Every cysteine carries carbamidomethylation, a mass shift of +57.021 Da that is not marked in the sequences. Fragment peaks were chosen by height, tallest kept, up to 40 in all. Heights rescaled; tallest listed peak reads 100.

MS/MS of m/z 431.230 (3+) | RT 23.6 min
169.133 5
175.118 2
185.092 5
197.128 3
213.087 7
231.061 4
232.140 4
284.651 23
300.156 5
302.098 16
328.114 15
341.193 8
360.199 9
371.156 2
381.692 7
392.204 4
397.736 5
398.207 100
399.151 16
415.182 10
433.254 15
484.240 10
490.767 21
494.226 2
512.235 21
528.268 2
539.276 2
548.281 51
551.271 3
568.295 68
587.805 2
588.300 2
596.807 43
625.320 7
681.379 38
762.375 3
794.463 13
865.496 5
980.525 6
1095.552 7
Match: VPDDALIHAQGR
Reliability: 0.99
PTMs: none
Formula: C55H90N18O18
Bonds covered: 10 of 11
Protein match: ACR (FEAC_08000, A0A0D8FW91)
Protein's organism: Ferrimicrobium acidiphilum
Matched peaks:
- 169.133: a2
- 175.118: y1
- 185.092: internal PD-CO
- 197.128: b2
- 213.087: internal PD
- 231.061: internal DD
- 232.140: y2
- 284.651: y5^2
- 300.156: internal DAL
- 302.098: internal DDA
- 328.114: internal PDD
- 341.193: y6^2
- 360.199: y3
- 397.736: y7^2
- 398.207: y11^3
- 399.151: internal PDDA
- 415.182: internal DDAL
- 433.254: y8^2
- 490.767: y9^2
- 512.235: internal PDDAL
- 539.276: y10-H2O^2
- 548.281: y10^2
- 551.271: y5-NH3
- 568.295: y5
- 587.805: y11-H2O^2
- 588.300: y11-NH3^2
- 596.807: y11^2
- 625.320: internal PDDALI
- 681.379: y6
- 794.463: y7
- 865.496: y8
- 980.525: y9
- 1095.552: y10

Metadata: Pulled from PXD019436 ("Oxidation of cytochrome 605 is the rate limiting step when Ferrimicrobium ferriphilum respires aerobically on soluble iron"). The sample derives from Ferrimicrobium acidiphilum DSM 19497. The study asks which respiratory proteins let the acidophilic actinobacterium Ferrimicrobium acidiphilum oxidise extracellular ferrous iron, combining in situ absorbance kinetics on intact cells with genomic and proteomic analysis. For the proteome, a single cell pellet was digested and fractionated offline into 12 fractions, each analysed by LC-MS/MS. Sample details: strain: DSM 19497; material: cells. The protease used was trypsin. The measurements used Orbitrap Fusion as the mass spectrometer and HCD for fragmentation.